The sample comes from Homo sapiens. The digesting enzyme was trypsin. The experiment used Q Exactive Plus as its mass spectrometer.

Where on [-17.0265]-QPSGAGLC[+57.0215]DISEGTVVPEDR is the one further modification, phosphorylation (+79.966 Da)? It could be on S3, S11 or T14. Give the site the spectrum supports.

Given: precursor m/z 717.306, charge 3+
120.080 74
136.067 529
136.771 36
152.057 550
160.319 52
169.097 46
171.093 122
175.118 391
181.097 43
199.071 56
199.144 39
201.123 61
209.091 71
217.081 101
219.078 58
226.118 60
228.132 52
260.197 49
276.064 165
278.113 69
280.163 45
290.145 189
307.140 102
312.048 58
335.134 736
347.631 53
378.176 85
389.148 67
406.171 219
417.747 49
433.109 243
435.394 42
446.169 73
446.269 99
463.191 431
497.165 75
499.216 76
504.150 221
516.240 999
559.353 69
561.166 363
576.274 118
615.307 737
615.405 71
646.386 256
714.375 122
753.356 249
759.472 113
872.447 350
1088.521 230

With the modification at S3, the peptide reads [-17.0265]-QPS[+79.9663]GAGLC[+57.0215]DISEGTVVPEDR. Judged by b4 at 433.109, b6 at 561.166 and y10 at 1088.521, the fit is to S3 and not to S11. For b4 at 433.109, b6 at 561.166 and y8 at 872.447, S3 gives a match and placement on T14 gives none.

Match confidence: 99%
Ions assigned: 516.240 y4, 615.307 y5, 335.134 b4-98, 463.191 b6-98, 175.118 y1, 561.166 b6, 872.447 y8, 433.109 b4, 1088.521 y10, 504.150 b5, 406.171 b5-98, 290.145 y2, 276.064 C[+57.0215]D internal, 714.375 y6, 576.274 b7-98, 217.081 SE internal, 499.216 y4-17, 446.169 GLC[+57.0215]D internal, 209.091 b2, 278.113 b3-98, 389.148 LC[+57.0215]D internal, 201.123 IS internal, 199.071 SE-18 internal, 181.097 a2, 199.144 VV internal